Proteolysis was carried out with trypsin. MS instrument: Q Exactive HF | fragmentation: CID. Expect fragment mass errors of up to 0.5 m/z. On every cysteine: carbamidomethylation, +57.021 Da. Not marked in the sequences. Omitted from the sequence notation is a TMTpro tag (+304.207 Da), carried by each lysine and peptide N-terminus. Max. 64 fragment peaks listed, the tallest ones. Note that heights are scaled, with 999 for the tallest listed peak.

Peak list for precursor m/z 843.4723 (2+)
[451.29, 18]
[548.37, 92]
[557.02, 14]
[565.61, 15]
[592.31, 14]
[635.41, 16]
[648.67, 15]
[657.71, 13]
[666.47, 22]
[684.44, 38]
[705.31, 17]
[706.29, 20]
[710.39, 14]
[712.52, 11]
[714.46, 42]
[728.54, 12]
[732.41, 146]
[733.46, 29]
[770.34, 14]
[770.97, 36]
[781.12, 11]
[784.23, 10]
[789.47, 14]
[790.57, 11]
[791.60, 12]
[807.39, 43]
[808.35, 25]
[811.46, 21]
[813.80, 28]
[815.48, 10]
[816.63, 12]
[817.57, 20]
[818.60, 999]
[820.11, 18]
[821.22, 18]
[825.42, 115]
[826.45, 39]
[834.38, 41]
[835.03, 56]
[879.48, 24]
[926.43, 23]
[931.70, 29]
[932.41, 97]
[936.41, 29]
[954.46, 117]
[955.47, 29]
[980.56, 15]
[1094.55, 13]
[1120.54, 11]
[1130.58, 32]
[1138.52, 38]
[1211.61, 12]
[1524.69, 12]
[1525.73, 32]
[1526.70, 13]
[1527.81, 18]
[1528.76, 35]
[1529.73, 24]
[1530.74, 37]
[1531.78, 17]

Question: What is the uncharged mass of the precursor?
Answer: 1684.930 Da = 2 × (m/z − 1.00728).

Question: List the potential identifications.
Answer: GTENTFPSPK [99%]

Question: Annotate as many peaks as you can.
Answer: 732.41: y4+; 954.46: b6+; 548.37: y2+; 807.39: b5+; 714.46: y4-H2O+; 834.38: precursor-H2O++; 1138.52: b8+; 936.41: b6-H2O+; 733.46: y4+ isotope; 955.47: b6+ isotope; 808.35: b5+ isotope; 879.48: y5+; 926.43: a6+; 706.29: b4+; 451.29: y1+; 635.41: y3+

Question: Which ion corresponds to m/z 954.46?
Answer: m/z 954.46 is assigned as b6+, that is, the first 6 residues (GTENTF), charge 1+.

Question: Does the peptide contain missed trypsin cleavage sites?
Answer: None were missed.